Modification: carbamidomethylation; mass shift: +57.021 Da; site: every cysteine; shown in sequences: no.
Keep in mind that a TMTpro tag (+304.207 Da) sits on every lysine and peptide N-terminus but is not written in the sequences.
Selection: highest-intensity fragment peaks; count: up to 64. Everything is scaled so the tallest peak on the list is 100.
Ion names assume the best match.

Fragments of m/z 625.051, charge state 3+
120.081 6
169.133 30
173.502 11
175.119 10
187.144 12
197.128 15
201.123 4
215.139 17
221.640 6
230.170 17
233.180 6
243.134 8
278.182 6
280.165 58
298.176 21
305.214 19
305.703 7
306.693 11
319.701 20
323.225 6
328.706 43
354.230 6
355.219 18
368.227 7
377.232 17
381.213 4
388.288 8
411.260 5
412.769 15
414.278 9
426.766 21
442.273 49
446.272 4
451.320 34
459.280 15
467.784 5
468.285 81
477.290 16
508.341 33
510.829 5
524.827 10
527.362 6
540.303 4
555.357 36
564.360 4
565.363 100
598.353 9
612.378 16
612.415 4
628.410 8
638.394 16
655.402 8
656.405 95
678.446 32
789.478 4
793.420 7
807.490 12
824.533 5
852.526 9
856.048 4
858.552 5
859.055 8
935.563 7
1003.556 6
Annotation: 565.36 is y3+, 656.41 is b3+, 468.29 is b6-H2O++, 280.17 is int TPV-H2O, 442.27 is b1+, 328.71 is b3++, 555.36 is b2+, 451.32 is y1+, 508.34 is y2+, 678.45 is y4+, 169.13 is int PV-CO, 298.18 is int TPV, 426.77 is b5++, 319.70 is b3-H2O++, 305.21 is tag ion, 377.23 is b4++, 215.14 is int LT, 477.29 is b6++, 638.39 is b3-H2O+, 197.13 is int PV, 807.49 is y5+, 187.14 is int LT-CO, 524.83 is b7-H2O++, 414.28 is a1+, 598.35 is b8++, 852.53 is b5+, 243.13 is int LE, 628.41 is a3+, 935.56 is b6-H2O+, 368.23 is b4-H2O++, 221.64 is b1++, 527.36 is a2+, 278.18 is b2++, 824.53 is a5+, 411.26 is int LTPV, 789.48 is y5-H2O+, 540.30 is int PVTLE, 201.12 is int VT
Rank 1: HLTPVTLELGGK (0.99)
Elemental formula: C73[13C]14H147N17[15N]4O23
Calculated mass: 1872.1330 Da
Explained intensity: 80%
Cleavages seen: 11 of 11
Measured neutral mass: 1872.131 Da
Order not shown by the fragments: none

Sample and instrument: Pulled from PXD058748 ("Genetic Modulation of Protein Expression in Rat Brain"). This sample is of Rattus norvegicus origin. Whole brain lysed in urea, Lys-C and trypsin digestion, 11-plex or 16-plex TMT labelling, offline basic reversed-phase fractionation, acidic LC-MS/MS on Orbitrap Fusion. Conditions of this sample: material: whole brain. Cleavage enzyme: trypsin. Instrument: Orbitrap Fusion; fragmentation: HCD.